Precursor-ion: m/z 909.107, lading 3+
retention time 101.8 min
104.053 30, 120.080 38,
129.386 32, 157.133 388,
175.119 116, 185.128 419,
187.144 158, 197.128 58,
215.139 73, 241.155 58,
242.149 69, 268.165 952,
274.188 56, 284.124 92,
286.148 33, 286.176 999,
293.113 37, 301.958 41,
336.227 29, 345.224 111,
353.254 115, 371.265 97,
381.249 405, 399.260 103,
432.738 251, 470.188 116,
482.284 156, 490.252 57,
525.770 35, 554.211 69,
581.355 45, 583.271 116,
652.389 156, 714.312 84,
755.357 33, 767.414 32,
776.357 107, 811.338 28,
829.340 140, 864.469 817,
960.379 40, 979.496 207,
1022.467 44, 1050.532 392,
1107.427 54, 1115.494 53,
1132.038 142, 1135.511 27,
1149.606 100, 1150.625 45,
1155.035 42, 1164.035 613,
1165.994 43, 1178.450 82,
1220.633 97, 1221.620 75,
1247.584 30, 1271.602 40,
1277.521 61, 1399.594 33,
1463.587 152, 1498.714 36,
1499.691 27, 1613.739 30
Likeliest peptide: AITLPGEGEIMDMM[+15.9949]AVADPDAVHAVR
Conf.: toss-up, 60%
Also possible: AITLPGEGEIMDM[+15.9949]MAVADPDAVHAVR (toss-up, 40%)
The doubt is over which residue is modified.
Observed mass: 2724.299 Da
Peak assignments under the best match: [(175.119, "y(1)"), (274.188, "y(2)"), (345.224, "y(3)"), (482.284, "y(4)"), (581.355, "y(5)"), (652.389, "y(6)"), (767.414, "y(7)"), (864.469, "y(8)"), (432.738, "y(8)²⁺"), (979.496, "y(9)"), (490.252, "y(9)²⁺"), (1050.532, "y(10)"), (525.770, "y(10)²⁺"), (1149.606, "y(11)"), (1220.633, "y(12)"), (1498.714, "y(14)"), (1613.739, "y(15)"), (1022.467, "y(19)²⁺"), (1115.494, "y(21)²⁺"), (1164.035, "y(22)²⁺"), (185.128, "b(2)"), (286.176, "b(3)"), (399.260, "b(4)"), (268.165, "b(3)-H2O"), (381.249, "b(4)-H2O"), (157.133, "a(2)"), (371.265, "a(4)"), (187.144, "internal IT-CO"), (197.128, "internal IT-H2O"), (215.139, "internal IT"), (242.149, "internal AVA"), (284.124, "internal PGE"), (470.188, "internal PGEGE"), (583.271, "internal PGEGEI"), (104.053, "imm M")]

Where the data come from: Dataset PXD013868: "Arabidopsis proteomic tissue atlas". Organism of origin: Arabidopsis thaliana. The sample: strain: Columbia-0; genotype: wild type. Proteins were cut into peptides with trypsin. The spectra come from Q Exactive HF, and fragmentation was by HCD.